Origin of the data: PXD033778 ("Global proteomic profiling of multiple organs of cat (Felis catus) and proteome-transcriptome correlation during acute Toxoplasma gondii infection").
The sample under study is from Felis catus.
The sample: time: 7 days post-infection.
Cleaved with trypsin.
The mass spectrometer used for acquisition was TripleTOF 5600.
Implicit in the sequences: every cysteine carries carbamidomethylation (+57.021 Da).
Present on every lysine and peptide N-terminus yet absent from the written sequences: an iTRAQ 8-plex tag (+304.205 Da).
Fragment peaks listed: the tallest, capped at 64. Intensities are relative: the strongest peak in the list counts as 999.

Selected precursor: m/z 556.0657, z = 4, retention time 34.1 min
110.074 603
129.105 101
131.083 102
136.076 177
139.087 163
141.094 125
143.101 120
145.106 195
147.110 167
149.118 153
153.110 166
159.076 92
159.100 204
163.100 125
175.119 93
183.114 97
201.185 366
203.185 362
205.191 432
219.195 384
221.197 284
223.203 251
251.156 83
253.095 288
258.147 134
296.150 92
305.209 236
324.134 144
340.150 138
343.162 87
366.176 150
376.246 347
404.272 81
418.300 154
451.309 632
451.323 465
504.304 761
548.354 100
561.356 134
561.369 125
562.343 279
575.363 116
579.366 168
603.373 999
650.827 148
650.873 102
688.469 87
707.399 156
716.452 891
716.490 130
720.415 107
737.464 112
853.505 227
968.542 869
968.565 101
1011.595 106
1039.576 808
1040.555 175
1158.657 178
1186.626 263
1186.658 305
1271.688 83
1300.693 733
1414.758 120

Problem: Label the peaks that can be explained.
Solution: {"y(1)": 451.323, "y(2)": 579.366, "b(1)": 376.246, "b(2)": 504.304, "b(3)": 603.373, "b(4)": 716.452, "b(5)": 853.505, "b(6)": 968.542, "b(7)": 1039.576, "b(8)": 1186.658, "b(9)": 1300.693, "b(10)++": 707.399, "y(2)-NH3": 562.343, "y(4)-NH3": 720.415, "a(8)": 1158.657, "int(AS)": 159.076, "int(IHD)": 366.176, "immonium H": 110.074, "cleaved tag": 305.209}

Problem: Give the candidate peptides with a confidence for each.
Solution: AQVIHDAFNLASAQK
Probability: 99%
Other possibilities: none

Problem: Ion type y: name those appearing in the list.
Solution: y1 and y2.

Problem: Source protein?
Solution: Aminopeptidase N (ANPEP, P79171), residues 660 to 674.

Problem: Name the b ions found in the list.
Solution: b1, b2, b3, b4, b5, b6, b7, b8, b9 and b10.